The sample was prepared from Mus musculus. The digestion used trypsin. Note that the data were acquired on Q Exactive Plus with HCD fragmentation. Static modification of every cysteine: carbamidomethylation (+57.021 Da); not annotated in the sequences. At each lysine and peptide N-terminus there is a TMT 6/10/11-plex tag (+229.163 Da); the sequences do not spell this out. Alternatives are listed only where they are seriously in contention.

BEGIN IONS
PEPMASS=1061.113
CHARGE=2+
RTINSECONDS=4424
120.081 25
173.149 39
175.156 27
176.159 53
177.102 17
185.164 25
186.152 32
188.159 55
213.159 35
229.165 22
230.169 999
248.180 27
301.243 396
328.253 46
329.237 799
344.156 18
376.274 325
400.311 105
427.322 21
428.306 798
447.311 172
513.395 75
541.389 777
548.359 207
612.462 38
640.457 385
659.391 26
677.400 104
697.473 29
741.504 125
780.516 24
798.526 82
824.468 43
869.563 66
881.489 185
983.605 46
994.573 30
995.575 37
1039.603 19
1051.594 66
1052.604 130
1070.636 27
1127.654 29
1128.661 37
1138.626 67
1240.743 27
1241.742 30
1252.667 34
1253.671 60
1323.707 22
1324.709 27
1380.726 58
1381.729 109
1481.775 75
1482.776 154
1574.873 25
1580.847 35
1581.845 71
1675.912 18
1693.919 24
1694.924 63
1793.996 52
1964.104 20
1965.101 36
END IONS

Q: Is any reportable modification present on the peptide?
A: Modifications to report: none.

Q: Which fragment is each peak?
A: 230.169 (whole tag) | 329.237 (b(1)) | 428.306 (b(2)) | 541.389 (b(3)) | 301.243 (a(1)) | 640.457 (b(4)) | 376.274 (y(1)) | 548.359 (y(3)) | 881.489 (y(6)) | 447.311 (y(2)) | 1052.604 (p-NH3^2+) | 741.504 (b(5)) | 400.311 (a(2)) | 677.400 (y(4)) | 798.526 (b(6)) | 1481.775 (y(13)) | 513.395 (a(3)) | 1138.626 (y(9)) | 869.563 (b(7)) | 1051.594 (y(8)) | 1380.726 (y(12)) | 983.605 (b(8)) | 824.468 (y(5)) | 612.462 (a(4)) | 995.575 (y(7) isotope) | 1128.661 (b(10) isotope) | 213.159 (int. VL) | 1580.847 (y(14)) | 1252.667 (y(10)) | 994.573 (y(7)) | 1241.742 (b(11) isotope) | 1127.654 (b(10)) | 1070.636 (b(9)) | 1324.709 (y(11) isotope) | 1240.743 (b(11)) | 659.391 (y(4)-H2O) | 120.081 (immonium F) | 185.164 (int. VL-CO) | 1693.919 (y(15)) | 780.516 (b(6)-H2O) | 1323.707 (y(11)) | 1675.912 (y(15)-H2O) | 344.156 (int. TGAN)

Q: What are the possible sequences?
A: VVLVTGANSGIGFETAK
Conf.: 99%

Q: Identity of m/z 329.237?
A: m/z: 329.237 | Ion: b(1) | Description: the first residue (V), charge 1+

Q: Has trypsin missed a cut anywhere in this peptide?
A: Zero missed sites.

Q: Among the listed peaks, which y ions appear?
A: y1, y2, y3, y4, y5, y6, y7, y8, y9, y10, y11, y12, y13, y14 and y15.